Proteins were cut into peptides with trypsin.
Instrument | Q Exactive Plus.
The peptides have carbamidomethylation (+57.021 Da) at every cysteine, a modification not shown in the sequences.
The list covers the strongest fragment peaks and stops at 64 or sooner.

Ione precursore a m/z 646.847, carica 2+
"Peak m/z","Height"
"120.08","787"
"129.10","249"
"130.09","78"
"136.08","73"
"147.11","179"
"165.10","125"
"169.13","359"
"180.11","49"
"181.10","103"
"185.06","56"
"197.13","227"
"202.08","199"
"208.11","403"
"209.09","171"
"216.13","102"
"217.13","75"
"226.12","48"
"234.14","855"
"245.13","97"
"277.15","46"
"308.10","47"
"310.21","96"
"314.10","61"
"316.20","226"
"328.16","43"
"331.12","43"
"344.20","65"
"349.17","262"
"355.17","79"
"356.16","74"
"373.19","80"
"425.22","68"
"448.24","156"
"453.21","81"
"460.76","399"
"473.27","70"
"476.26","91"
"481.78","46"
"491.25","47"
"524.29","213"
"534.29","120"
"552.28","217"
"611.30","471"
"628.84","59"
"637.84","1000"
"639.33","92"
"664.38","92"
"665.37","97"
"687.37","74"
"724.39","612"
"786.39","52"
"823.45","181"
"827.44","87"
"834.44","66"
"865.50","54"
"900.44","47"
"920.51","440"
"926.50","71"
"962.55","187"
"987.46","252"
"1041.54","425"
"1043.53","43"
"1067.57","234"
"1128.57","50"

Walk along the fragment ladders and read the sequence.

Given a precursor m/z of 646.847 and a charge of 2+, the neutral mass equals 1291.679 Da.

The y series is read from the C-terminus and starts from water plus a proton (19.018):
y1 147.11: +128.09 = K
y2 234.14: +87.03 = S
y3 349.17: +115.03 = D
y4 448.24: +99.07 = V
y5 611.30: +163.06 = Y
y6 724.39: +113.09 = L/I
y7 823.45: +99.06 = V
y8 920.51: +97.06 = P
y9 1067.57: +147.06 = F
Last y ion to whole peptide (MH+): 225.12 = possibly P + Q (order not shown)

Here is the b series, read from the N-terminus and starting from a proton (1.007):
b2 226.12: +225.11 = possibly P + Q (order not shown)
b3 373.19: +147.07 = F

Combined: <gap 225.11>FPVLYVDSK. These steps give only the mass of each gap. Each L may be isoleucine.

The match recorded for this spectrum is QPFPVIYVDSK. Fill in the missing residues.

225.11 = QP (calculated 225.111)
Calculated mass 1291.681 Da; observed 1291.679 Da.

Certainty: very high, 99%
Fragment matches:
immonium F	120.08
y1-18	129.10
y1-17	130.09
immonium Y	136.08
y1	147.11
internal-PV-28	169.13
internal-PV	197.13
b2-18	208.11
b2-17	209.09
y2-18	216.13
internal-PF-28	217.13
b2	226.12
y2	234.14
internal-PF	245.13
internal-IY	277.15
internal-PVI	310.21
internal-FPV	344.20
y3	349.17
b3-18	355.17
b3-17	356.16
b3	373.19
y4	448.24
b4-17	453.21
y8^2	460.76
internal-PVIY	473.27
internal-IYVD	491.25
y9^2	534.29
b5-17	552.28
y5	611.30
precursor-18^2	637.84
b6-18	664.38
internal-PVIYVD	687.37
y6	724.39
y7	823.45
b7-18	827.44
y8	920.51
b8-18	926.50
b9-18	1041.54
y9	1067.57
b10-18	1128.57